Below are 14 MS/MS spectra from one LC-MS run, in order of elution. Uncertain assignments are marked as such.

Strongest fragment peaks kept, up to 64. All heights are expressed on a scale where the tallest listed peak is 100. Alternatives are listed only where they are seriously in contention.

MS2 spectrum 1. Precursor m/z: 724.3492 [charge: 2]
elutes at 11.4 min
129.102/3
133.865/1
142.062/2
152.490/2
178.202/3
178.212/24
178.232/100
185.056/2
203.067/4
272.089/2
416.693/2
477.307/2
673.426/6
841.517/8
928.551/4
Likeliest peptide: DDSSDSPAPVTTKK
Est. probability: 90%
Runners-up: -
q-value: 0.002
Neutral mass: 1446.684 Da
Stretches of unproven order: D1-D5, P7-A8, P9-V10, T11-K14
Ions assigned: 129.102 y1-H2O, 203.067 a2, 477.307 y4, 673.426 y6, 841.517 y8, 928.551 y9

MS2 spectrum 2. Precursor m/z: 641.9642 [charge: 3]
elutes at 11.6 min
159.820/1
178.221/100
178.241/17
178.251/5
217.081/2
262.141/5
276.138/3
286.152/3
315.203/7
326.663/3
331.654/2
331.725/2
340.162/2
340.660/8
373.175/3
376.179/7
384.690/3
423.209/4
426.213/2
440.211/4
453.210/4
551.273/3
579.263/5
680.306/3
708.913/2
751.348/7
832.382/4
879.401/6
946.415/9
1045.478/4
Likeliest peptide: ERHQEAQVNN(-nh3)GVSTEDK
Est. probability: 50%
Runners-up: ERHQEAQVN(-nh3)NGVSTEDK 25%
The fragments leave the site open.
Neutral mass: 1922.871 Da
Ions assigned (first sequence): 262.141 y2, 276.138 b4^2, 286.152 b2, 331.654 b5-H2O^2, 340.660 b5^2, 373.175 y3-H2O, 376.179 b6^2, 423.209 b3, 440.211 b7^2, 551.273 b4, 579.263 y5, 680.306 b5, 751.348 b6, 832.382 y8, 879.401 b7, 946.415 y9, 1045.478 y10

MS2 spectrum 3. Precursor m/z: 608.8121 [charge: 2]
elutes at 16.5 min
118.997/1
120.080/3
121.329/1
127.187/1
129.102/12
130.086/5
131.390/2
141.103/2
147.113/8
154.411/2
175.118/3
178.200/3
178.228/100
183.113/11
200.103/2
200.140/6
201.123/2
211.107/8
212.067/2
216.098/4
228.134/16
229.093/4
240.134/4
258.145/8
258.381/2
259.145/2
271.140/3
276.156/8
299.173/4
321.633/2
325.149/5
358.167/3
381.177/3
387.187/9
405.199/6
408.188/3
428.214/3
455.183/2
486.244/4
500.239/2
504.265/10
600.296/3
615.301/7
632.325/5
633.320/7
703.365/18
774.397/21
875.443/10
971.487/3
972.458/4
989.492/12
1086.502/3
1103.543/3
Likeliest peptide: LNNTAAQVEEK
Est. probability: 99%
Runners-up: -
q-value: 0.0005
Neutral mass: 1215.610 Da
Stretches of unproven order: none
Ions assigned: 129.102 y1-H2O, 130.086 y1-NH3, 147.113 y1, 200.103 internal AQ, 200.140 a2, 211.107 b2-NH3, 216.098 internal NT, 228.134 b2, 229.093 internal NN, 258.145 y2-H2O, 271.140 internal AAQ, 276.156 y2, 299.173 internal AQV, 325.149 b3-NH3, 387.187 y3-H2O, 405.199 y3, 428.214 internal AQVE, 486.244 y9-H2O^2, 504.265 y4, 600.296 precursor-NH3^2, 615.301 y5-NH3, 632.325 y5, 703.365 y6, 774.397 y7, 875.443 y8, 971.487 y9-H2O, 972.458 y9-NH3, 989.492 y9, 1086.502 y10-NH3, 1103.543 y10

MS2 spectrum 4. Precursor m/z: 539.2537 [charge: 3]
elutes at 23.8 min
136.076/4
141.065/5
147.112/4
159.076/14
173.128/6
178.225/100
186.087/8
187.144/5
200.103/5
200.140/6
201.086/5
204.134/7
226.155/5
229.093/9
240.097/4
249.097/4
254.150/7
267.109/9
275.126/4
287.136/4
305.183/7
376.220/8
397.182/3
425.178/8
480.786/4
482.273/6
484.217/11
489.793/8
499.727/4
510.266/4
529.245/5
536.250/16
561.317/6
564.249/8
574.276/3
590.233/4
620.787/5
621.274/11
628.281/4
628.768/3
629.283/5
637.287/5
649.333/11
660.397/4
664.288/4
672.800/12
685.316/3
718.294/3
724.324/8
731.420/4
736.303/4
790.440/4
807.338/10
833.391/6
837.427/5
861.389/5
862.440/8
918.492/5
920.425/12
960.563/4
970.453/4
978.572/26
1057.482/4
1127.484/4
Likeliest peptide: GTISAEHLADHHEQA
Est. probability: 99%
Runners-up: -
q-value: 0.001
Neutral mass: 1614.739 Da
Stretches of unproven order: G1-T2, A5-E6, H12-A15
Ions assigned: 141.065 b2-H2O, 159.076 b2, 200.103 y2-H2O, 201.086 y2-NH3, 254.150 b3-H2O, 425.178 internal SAEH, 484.217 y4, 529.245 y9^2, 621.274 y5, 629.283 y11^2, 664.288 y12-NH3^2, 672.800 y12^2, 718.294 y6-H2O, 736.303 y6, 807.338 y7, 862.440 b9-H2O, 920.425 y8, 1057.482 y9

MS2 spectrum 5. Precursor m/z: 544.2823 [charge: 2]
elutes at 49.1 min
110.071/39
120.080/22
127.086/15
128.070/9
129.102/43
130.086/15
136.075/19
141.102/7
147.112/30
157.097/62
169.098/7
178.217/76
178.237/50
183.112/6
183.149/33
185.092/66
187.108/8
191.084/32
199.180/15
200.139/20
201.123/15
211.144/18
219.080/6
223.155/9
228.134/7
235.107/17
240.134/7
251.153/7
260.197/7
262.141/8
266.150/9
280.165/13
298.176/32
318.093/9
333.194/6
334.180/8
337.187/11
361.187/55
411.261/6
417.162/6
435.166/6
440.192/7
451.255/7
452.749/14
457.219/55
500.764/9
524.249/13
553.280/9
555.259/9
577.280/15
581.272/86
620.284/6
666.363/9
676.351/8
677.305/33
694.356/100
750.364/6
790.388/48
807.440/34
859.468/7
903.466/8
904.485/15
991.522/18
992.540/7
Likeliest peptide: PSLLC(cam)ANANK
Est. probability: 70%
Runners-up: -
Neutral mass: 1086.550 Da
Ions assigned: 129.102 y1-H2O, 130.086 y1-NH3, 147.112 y1, 157.097 a2, 185.092 b2, 280.165 b3-H2O, 298.176 b3, 411.261 b4, 553.280 b5-H2O, 677.305 y6, 790.388 y7, 903.466 y8

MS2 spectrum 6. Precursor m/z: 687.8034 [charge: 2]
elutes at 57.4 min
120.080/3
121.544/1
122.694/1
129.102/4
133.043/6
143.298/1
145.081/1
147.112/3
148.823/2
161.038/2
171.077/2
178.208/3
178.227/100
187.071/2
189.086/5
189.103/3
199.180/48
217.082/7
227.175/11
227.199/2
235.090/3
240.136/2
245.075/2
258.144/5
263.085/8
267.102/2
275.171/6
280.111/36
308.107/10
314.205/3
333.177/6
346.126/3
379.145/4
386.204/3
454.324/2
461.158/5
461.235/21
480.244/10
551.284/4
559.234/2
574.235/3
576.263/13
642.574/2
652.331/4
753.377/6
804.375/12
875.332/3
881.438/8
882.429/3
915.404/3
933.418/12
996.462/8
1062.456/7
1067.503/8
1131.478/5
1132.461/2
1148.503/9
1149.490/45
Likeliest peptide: C(cam)FADGATTAFGEK
Est. probability: 99%
Runners-up: -
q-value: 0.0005
Neutral mass: 1373.592 Da
Stretches of unproven order: C1-F2, G5-A6, G11-E12
Ions assigned: 120.080 imm. F, 129.102 y1-H2O, 133.043 a1, 147.112 y1, 258.144 y2-H2O, 280.111 a2, 308.107 b2, 333.177 y3, 379.145 b3, 480.244 y4, 551.284 y5, 652.331 y6, 753.377 y7, 881.438 y9, 996.462 y10, 1067.503 y11

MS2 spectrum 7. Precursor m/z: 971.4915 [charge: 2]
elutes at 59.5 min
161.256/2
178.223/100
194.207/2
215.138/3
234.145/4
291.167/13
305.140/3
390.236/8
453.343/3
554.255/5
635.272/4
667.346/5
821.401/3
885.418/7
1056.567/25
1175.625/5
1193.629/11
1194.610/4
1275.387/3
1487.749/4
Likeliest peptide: EISSM(ox)AIHPGGDNLIVGSK selected as M+1
Est. probability: 90%
Runners-up: -
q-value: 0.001
Neutral mass: 1940.968 Da (M+1 peak)
Stretches of unproven order: E1-A6, P9-I15, S18-K19
Ions assigned: 215.138 a2, 234.145 y2, 291.167 y3, 390.236 y4, 554.255 internal PGGDNL, 635.272 b6, 885.418 b8, 1056.567 y11, 1175.625 y12-H2O, 1193.629 y12, 1487.749 b15-CH4SO

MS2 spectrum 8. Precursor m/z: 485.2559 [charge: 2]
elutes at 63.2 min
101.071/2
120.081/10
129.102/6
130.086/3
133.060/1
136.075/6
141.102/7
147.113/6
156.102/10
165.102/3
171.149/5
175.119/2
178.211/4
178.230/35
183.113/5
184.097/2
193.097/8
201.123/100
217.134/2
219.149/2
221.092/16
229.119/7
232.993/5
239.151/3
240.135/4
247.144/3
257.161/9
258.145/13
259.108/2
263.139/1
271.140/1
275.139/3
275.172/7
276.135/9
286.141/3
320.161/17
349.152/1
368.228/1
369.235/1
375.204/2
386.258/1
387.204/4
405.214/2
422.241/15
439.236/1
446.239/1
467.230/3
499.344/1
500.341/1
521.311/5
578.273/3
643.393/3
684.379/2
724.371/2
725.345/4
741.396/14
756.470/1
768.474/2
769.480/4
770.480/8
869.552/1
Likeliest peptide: DIGYVFQK
Est. probability: 99%
Runners-up: -
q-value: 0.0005
Organism: Arabidopsis thaliana
Neutral mass: 968.497 Da
Stretches of unproven order: D1-I2
Ions assigned: 101.071 imm. Q, 120.081 imm. F, 129.102 y1-H2O, 130.086 y1-NH3, 136.075 imm. Y, 147.113 y1, 193.097 internal GY-CO, 201.123 a2, 219.149 internal VF-CO, 221.092 internal GY, 229.119 b2, 247.144 internal VF, 257.161 y2-H2O, 258.145 a3, 263.139 internal YV, 275.172 y2, 276.135 internal FQ, 286.141 b3, 320.161 internal GYV, 375.204 internal VFQ, 405.214 y3-NH3, 422.241 y3, 467.230 internal GYVF, 521.311 y4, 684.379 y5, 724.371 y6-NH3, 741.396 y6

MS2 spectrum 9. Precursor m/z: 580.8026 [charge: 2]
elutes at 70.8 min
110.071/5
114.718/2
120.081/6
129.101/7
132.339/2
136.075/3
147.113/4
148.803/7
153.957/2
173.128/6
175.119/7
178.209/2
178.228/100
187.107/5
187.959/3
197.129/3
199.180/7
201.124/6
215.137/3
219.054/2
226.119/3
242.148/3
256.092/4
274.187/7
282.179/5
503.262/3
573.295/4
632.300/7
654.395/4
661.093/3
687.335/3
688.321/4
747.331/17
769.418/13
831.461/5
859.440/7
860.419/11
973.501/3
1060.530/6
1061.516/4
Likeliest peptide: VSLLDEVNDR selected as M+1
Est. probability: 99%
Runners-up: -
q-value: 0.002
Neutral mass: 1159.591 Da (M+1 peak)
Stretches of unproven order: V7-D9
Ions assigned: 175.119 y1, 187.107 b2, 282.179 b3-H2O, 503.262 y4, 632.300 y5, 747.331 y6, 860.419 y7, 973.501 y8, 1060.530 y9

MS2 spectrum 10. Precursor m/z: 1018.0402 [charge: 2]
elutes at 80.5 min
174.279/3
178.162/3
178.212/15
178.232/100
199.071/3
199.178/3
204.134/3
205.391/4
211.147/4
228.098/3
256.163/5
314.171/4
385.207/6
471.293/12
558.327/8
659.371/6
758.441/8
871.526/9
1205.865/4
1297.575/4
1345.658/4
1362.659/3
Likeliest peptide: AALEASGSTNYVLVTSPAVGK
Est. probability: 90%
Runners-up: -
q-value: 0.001
Neutral mass: 2034.066 Da
Stretches of unproven order: A1-L3, A5-V12, P17-V19, G20-K21
Ions assigned: 204.134 y2, 256.163 b3, 314.171 internal ALE, 385.207 b4, 471.293 y5, 558.327 y6, 659.371 y7, 758.441 y8, 871.526 y9

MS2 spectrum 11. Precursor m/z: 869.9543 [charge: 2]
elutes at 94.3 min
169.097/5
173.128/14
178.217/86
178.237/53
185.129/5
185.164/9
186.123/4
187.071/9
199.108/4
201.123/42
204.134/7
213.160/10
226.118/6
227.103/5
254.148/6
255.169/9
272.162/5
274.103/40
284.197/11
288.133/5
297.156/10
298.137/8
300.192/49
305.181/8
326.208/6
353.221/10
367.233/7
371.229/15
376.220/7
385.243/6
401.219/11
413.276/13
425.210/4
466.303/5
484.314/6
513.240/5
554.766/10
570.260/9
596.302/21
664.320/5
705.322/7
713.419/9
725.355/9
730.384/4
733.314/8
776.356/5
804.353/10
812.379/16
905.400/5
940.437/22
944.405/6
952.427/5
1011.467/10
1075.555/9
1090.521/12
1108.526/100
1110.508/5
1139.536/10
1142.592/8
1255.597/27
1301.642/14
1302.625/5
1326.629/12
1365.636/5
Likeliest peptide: SLVIAFPAGASEGYATGK
Est. probability: 99%
Runners-up: -
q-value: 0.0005
Neutral mass: 1737.894 Da
Stretches of unproven order: S1-L2, G9-A10, S11-E12, G13-Y14, G17-K18
Ions assigned: 169.097 internal PA, 173.128 a2, 185.129 internal IA, 185.164 internal LV-CO, 186.123 y2-H2O, 187.071 internal EG, 201.123 b2, 204.134 y2, 213.160 internal LV, 226.118 internal PAG, 274.103 internal SEG, 284.197 internal VIA, 297.156 internal PAGA, 300.192 b3, 305.181 y3, 376.220 y4, 413.276 b4, 466.303 b5-H2O, 484.314 b5, 554.766 y12^2, 596.302 y6, 812.379 y8, 940.437 y10, 1011.467 y11, 1090.521 y12-H2O, 1108.526 y12, 1255.597 y13, 1326.629 y14

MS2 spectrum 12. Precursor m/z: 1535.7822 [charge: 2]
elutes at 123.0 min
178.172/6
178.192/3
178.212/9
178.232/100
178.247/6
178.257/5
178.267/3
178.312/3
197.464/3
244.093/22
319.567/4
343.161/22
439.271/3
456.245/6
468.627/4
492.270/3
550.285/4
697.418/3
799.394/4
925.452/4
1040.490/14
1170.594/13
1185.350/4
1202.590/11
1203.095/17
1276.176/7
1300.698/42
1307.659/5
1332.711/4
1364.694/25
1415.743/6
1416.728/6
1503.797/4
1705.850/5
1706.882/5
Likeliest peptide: NEVLPLPGVGKEDLEDPQNLLYAGVM(ox)SR selected as M+1
Est. probability: 60%
Runners-up: -
Neutral mass: 3069.550 Da (M+1 peak)
Ions assigned: 244.093 b2, 343.161 b3, 456.245 b4, 1170.594 y22-CH4SO^2, 1202.590 y22^2, 1203.095 y22^2 13C, 1300.698 y12-CH4SO, 1307.659 y24^2, 1364.694 y12, 1705.850 b16

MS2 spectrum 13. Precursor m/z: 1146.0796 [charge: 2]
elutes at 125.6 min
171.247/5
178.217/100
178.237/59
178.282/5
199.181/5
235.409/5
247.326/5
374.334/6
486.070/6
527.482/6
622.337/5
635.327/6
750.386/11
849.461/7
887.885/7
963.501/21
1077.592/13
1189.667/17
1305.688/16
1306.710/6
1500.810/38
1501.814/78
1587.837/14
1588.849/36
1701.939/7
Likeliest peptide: ASMGQDLSPVDLINVQTFAQR selected as M+1
Est. probability: 90%
Runners-up: -
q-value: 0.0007
Neutral mass: 2290.145 Da (M+1 peak)
Stretches of unproven order: A1-L7, P9-D11, T17-R21
Ions assigned: 622.337 y5, 750.386 y6, 849.461 y7, 963.501 y8, 1189.667 y10, 1500.810 y13, 1501.814 y13 13C, 1587.837 y14, 1588.849 y14 13C

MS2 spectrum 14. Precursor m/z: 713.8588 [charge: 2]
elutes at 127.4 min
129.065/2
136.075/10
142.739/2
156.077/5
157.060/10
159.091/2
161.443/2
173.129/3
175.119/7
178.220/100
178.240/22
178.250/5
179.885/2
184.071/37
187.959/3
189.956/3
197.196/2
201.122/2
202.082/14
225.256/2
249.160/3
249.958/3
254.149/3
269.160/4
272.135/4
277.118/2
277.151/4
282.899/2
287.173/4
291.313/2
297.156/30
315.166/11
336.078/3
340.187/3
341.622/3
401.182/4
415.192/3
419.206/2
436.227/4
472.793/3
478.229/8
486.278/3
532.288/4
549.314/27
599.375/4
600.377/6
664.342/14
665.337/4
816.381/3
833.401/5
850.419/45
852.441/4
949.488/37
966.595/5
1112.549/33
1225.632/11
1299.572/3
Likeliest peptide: (cam)-GSLYVWDLFNR
Est. probability: 70%
Runners-up: -
Neutral mass: 1425.703 Da
Ions assigned: 136.075 imm. Y, 159.091 imm. W, 173.129 internal SL-CO, 175.119 y1, 184.071 b2-H2O, 201.122 internal SL, 202.082 b2, 272.135 y2-NH3, 287.173 a3, 297.156 b3-H2O, 315.166 b3, 401.182 internal VWD, 419.206 y3-NH3, 436.227 y3, 478.229 b4, 532.288 y4-NH3, 549.314 y4, 664.342 y5, 833.401 y6-NH3, 850.419 y6, 949.488 y7, 1112.549 y8, 1225.632 y9

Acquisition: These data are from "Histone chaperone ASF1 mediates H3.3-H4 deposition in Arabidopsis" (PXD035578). The sample was prepared from Arabidopsis thaliana. Co-immunoprecipitation of epitope-tagged ASF1 from young inflorescences; urea digestion with Lys-C and trypsin; C18 desalting; 140 min nano-LC gradient on an in-house ReproSil C18 column; Orbitrap Fusion/Lumos MS/MS. The sample: strain: Col-0; method: IP-MS, 140 min gradient, Orbitrap. The protease here was trypsin. Fragmented using HCD.